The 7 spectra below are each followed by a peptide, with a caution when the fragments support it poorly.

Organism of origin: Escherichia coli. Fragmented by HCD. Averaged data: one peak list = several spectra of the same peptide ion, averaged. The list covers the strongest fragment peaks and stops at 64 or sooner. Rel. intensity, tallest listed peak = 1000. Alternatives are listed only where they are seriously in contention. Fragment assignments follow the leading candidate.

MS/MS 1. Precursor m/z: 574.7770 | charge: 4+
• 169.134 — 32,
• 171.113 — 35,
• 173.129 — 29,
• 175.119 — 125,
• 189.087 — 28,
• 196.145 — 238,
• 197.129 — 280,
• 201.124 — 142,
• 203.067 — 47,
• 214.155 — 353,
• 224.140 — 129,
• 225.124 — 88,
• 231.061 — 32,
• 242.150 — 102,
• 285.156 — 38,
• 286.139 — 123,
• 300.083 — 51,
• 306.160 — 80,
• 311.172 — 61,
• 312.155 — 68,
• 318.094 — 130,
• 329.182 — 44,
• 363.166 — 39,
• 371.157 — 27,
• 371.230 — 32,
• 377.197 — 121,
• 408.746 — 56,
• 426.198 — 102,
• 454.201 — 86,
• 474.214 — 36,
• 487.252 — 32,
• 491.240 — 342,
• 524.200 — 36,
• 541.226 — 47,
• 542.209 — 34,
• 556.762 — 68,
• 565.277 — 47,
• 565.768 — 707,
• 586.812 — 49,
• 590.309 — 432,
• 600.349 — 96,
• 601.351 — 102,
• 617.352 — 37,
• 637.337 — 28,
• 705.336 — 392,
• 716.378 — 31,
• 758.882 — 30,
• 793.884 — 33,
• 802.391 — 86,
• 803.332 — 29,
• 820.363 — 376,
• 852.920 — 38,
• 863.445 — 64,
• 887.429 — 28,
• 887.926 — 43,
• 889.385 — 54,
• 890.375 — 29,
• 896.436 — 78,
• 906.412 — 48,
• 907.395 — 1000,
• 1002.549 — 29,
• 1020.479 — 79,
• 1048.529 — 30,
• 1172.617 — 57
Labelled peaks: 617.352: y5, 408.746: y7²⁺ +AK, 311.172: y8³⁺ +D, 1002.549: y9 +A, 171.113: b2 +IG, 286.139: b3 +D, 1172.617: y11-H2O, 586.812: y11-H2O²⁺
Sequence: IGDISTS[Acetyl]NEM[Oxidation]STADAKEDLIK [very likely]
Organism: Escherichia coli

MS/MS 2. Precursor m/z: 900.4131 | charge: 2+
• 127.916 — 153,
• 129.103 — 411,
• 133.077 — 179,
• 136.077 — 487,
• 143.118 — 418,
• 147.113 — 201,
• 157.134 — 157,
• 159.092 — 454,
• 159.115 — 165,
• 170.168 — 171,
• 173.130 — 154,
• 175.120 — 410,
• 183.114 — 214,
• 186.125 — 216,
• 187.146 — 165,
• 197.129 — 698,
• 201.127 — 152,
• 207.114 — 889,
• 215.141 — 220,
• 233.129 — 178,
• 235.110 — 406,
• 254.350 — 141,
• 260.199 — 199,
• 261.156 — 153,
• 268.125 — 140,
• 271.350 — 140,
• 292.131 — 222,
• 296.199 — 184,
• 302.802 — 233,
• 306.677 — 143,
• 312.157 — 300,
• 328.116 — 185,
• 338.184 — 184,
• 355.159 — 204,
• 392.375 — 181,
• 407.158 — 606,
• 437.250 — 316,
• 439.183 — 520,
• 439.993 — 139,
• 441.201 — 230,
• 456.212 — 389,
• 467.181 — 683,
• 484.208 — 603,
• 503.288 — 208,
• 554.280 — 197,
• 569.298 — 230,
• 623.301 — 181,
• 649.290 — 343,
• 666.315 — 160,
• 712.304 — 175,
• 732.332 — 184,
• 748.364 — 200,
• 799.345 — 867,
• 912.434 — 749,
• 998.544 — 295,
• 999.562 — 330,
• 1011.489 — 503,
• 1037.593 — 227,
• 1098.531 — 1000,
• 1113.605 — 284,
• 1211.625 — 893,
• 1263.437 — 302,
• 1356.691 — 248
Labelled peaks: 175.120: y1 +R, 338.184: y2 +Y, 437.250: y3 +V, 712.304: y5 +C[Carbamidomethyl]D, 799.345: y6 +S, 912.434: y7 +I, 1011.489: y8 +V, 1098.531: y9 +S, 1211.625: y10 +L, 136.077: imm Y
Sequence: [Succinyl]-IMDELSVISC[Carbamidomethyl]DVYR [near certain]
Organism: Escherichia coli

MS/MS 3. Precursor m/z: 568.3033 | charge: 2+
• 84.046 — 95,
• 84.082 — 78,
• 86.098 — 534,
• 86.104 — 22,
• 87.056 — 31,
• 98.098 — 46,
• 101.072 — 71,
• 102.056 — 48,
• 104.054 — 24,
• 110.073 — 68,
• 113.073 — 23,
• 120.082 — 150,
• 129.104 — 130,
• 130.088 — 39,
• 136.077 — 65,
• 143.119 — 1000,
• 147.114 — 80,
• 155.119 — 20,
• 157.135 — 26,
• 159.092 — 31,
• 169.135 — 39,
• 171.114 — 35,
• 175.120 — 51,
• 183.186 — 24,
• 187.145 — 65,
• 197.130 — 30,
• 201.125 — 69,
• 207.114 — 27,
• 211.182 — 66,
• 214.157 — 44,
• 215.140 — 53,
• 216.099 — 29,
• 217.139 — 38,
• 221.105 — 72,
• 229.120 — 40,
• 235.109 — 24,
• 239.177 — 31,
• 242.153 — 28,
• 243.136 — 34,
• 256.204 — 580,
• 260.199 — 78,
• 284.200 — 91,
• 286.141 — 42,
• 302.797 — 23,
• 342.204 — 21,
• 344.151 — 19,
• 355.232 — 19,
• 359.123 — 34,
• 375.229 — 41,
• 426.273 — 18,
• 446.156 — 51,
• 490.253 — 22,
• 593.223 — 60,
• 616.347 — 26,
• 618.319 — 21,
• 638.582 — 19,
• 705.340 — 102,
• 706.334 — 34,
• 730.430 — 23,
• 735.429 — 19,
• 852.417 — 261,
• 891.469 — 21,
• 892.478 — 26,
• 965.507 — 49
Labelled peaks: 147.114: y1 +K, 260.199: y2 +I, 375.229: y3 +D, 490.253: y4 +D, 618.319: y5 +Q, 705.340: y6 +S, 852.417: y7 +F, 965.507: y8 +L, 171.114: b1 +[Carbamidomethyl]-L, 284.200: b2 +L, 129.104: y1-H2O, 130.088: y1-NH3, 143.119: a1, 256.204: a2, 201.125: DI-CO internal, 207.114: FS-CO internal, 216.099: SQ internal, 229.120: DI internal, 235.109: FS internal, 344.151: DDI internal, 359.123: QDD internal, 446.156: SQDD internal, 84.046: imm Q-NH3, 84.082: imm K-NH3, 86.098: imm L/I, 101.072: imm Q, 120.082: imm F, 706.334: y6+i
Sequence: [Carbamidomethyl]-LLFSQDDIK [near certain]
Organism: Escherichia coli

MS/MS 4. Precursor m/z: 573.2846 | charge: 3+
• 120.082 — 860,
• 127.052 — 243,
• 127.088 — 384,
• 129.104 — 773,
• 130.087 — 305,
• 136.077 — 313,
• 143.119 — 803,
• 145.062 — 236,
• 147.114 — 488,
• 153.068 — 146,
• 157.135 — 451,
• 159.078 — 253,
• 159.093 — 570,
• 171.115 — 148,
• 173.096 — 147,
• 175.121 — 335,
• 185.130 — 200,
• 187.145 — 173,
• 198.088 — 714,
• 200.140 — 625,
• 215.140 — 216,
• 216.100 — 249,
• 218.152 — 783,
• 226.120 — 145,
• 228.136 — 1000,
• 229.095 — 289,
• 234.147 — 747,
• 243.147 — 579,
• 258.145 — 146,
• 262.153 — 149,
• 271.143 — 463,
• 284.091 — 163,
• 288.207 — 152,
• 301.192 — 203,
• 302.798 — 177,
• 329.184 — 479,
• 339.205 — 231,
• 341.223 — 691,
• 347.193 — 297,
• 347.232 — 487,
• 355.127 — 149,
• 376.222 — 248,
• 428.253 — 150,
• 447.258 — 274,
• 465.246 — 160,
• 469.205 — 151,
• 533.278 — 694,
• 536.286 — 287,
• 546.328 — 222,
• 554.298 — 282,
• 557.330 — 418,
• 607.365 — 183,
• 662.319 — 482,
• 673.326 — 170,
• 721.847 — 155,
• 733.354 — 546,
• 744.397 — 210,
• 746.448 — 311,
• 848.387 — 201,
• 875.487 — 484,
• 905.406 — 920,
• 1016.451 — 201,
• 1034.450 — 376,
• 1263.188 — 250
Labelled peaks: 147.114: y1 +K, 218.152: y2 +A, 347.193: y3 +E, 533.278: y4 +W, 662.319: y5 +E, 733.354: y6 +A, 848.387: y7 +D, 905.406: y8 +G, 1034.450: y9 +E, 145.062: b2 +GS, 216.100: b3 +A, 329.184: b4 +L, 129.104: y1-H2O, 130.087: y1-NH3, 200.140: y2-H2O, 127.052: b2-H2O, 198.088: b3-H2O, 554.298: b6-NH3, 301.192: a4, 159.093: imm W
Sequence: GSALK[Carbamyl]ALEGDAEWEAK [near certain]

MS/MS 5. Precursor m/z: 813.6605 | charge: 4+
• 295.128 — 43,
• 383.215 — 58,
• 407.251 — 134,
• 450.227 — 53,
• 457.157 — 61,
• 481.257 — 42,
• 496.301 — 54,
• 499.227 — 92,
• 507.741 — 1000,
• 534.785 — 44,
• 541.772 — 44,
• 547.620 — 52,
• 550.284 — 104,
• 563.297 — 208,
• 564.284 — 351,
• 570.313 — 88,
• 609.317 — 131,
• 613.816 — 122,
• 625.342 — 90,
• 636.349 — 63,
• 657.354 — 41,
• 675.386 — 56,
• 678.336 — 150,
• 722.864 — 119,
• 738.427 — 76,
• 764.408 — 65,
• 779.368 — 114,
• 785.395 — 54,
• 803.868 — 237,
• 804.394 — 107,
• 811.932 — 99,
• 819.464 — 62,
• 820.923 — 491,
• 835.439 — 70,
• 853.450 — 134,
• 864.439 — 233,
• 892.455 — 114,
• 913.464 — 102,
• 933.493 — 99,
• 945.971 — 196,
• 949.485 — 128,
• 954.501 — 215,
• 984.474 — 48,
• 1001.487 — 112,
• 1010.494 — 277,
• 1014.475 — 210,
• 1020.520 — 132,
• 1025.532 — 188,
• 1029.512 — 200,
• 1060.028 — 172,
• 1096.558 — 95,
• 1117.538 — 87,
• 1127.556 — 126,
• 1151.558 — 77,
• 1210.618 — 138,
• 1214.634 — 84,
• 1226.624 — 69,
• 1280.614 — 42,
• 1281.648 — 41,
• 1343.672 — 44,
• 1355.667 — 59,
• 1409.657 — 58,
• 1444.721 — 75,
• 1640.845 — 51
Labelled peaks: 383.215: y3 +HAR, 496.301: y4 +I, 625.342: y5 +E, 738.427: y6 +I, 853.450: y7 +D, 954.501: y8 +T, 1025.532: y9 +A, 1210.618: y11 +GQ, 913.464: y17²⁺, 609.317: y17³⁺, 1444.721: y26²⁺, 722.864: y26⁴⁺, 835.439: y7-H2O, 450.227: b8-H2O²⁺
Sequence: FCLPNSRVMIHQPLGGYQGQATDIEIHAR [very likely]
Organism: Escherichia coli

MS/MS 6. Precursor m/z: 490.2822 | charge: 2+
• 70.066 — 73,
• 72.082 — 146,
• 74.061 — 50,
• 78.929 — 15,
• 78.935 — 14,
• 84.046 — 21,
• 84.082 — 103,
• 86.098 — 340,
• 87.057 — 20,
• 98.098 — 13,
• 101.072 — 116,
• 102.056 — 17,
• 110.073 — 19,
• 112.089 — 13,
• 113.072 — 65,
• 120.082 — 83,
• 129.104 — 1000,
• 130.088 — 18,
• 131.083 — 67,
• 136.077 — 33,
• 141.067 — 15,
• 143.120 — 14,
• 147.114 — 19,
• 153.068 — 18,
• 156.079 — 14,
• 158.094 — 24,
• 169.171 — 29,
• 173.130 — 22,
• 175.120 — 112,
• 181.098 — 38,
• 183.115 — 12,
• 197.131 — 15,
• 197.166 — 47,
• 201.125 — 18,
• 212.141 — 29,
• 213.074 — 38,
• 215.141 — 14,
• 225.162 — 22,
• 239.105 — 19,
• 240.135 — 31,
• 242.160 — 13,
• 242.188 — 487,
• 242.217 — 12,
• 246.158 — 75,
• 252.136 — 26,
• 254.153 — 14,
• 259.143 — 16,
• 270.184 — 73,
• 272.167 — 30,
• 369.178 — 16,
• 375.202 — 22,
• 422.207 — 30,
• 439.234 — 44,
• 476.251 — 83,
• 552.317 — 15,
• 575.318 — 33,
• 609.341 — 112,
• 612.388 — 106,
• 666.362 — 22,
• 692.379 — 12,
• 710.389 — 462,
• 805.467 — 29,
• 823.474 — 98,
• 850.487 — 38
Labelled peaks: 175.120: y1 +R, 439.234: y3 +YT, 552.317: y4 +I, 609.341: y5 +G, 710.389: y6 +T, 823.474: y7 +L, 270.184: b2 +[Carbamidomethyl]-VL, 158.094: y1-NH3, 259.143: y2-NH3, 422.207: y3-NH3, 692.379: y6-H2O, 129.104: a1, 242.188: a2, 197.131: LT-H2O internal, 215.141: LT internal, 254.153: LTG-H2O internal, 272.167: LTG internal, 72.082: imm V, 74.061: imm T, 86.098: imm L/I, 112.089: imm R-NH3, 136.077: imm Y
Sequence: [Carbamidomethyl]-VLTGIYTR [near certain]
Organism: Escherichia coli

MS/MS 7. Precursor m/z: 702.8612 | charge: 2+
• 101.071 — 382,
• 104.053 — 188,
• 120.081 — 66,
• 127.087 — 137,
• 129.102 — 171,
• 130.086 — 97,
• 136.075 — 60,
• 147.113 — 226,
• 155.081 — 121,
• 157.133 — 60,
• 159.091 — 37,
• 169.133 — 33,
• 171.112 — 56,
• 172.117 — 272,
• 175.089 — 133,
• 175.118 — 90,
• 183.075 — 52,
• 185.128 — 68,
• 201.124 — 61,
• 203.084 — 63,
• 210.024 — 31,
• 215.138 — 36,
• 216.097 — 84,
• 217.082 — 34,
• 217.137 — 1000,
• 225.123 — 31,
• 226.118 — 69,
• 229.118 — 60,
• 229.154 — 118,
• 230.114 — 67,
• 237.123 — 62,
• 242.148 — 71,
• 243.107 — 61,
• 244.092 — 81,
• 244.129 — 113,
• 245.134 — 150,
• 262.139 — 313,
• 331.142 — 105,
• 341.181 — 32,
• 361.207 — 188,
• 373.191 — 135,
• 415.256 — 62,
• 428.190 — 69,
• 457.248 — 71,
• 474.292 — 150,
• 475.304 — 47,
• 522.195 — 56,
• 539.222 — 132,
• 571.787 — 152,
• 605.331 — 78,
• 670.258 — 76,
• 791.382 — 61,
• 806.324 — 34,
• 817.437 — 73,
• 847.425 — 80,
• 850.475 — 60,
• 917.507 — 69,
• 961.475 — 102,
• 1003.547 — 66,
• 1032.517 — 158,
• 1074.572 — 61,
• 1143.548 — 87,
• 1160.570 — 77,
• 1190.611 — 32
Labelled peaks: 147.113: y1 +K, 817.437: y8, 1003.547: y10 +SV, 1074.572: y11 +A, 203.084: b2 +AM, 331.142: b3 +Q, 129.102: y1-H2O, 130.086: y1-NH3, 415.256: y4-NH3, 175.089: a2, 101.071: imm Q, 104.053: imm M
Sequence: AMQASVNAAQ[Deamidated]ATLK [toss-up]; AMQASVN[Deamidated]AAQATLK [long shot]; AMQASVDAAQATLK [long shot]